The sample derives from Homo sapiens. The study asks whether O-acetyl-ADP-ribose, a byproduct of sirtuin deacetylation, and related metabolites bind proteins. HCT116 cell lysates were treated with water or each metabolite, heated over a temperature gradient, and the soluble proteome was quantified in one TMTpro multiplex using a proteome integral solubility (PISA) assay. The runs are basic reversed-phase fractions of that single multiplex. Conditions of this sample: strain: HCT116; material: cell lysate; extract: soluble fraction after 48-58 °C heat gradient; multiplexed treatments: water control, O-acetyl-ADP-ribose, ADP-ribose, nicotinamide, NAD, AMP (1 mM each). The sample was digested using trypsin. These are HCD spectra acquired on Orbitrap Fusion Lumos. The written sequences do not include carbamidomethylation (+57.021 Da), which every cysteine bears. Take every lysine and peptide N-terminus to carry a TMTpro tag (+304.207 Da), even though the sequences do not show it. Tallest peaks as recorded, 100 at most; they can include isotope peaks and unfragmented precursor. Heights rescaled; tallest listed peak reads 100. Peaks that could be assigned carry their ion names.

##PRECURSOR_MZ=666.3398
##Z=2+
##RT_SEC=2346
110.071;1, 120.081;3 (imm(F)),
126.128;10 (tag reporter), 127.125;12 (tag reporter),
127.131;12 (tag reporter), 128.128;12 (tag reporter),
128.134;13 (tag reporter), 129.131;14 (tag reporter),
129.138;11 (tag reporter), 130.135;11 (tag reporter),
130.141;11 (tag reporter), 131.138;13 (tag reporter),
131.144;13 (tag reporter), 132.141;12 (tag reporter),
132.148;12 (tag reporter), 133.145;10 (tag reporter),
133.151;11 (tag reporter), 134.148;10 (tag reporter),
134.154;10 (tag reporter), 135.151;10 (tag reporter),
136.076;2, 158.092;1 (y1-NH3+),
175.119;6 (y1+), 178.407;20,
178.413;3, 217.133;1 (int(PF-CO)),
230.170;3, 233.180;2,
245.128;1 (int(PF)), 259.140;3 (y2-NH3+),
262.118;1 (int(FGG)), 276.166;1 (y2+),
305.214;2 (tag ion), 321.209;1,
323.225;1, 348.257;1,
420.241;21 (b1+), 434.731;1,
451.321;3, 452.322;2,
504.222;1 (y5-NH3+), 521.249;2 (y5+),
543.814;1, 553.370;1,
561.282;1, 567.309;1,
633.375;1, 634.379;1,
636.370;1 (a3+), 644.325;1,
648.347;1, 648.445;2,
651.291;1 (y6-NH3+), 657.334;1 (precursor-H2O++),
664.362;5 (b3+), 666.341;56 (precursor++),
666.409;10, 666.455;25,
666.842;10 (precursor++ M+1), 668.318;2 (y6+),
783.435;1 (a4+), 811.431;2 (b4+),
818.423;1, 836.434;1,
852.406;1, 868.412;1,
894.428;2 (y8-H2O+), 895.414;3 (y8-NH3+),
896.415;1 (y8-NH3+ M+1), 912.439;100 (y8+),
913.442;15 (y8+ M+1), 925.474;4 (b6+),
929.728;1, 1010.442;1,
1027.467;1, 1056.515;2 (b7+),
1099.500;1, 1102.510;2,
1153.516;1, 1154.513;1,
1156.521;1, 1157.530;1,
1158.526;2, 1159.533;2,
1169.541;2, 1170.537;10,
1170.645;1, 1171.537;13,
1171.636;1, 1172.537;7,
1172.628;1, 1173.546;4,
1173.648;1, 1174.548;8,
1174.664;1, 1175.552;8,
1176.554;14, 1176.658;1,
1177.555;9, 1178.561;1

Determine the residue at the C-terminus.
That is arginine (R).

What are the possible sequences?
DPFFGGMTR (0.99)

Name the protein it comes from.
HCLS1-associated protein X-1 (HAX1, O00165), residues 21 to 29.

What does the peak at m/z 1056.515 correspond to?
m/z 1056.515 is identified as b7+, representing the first 7 residues (DPFFGGM), charge 1+.

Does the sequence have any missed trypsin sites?
Count: 0.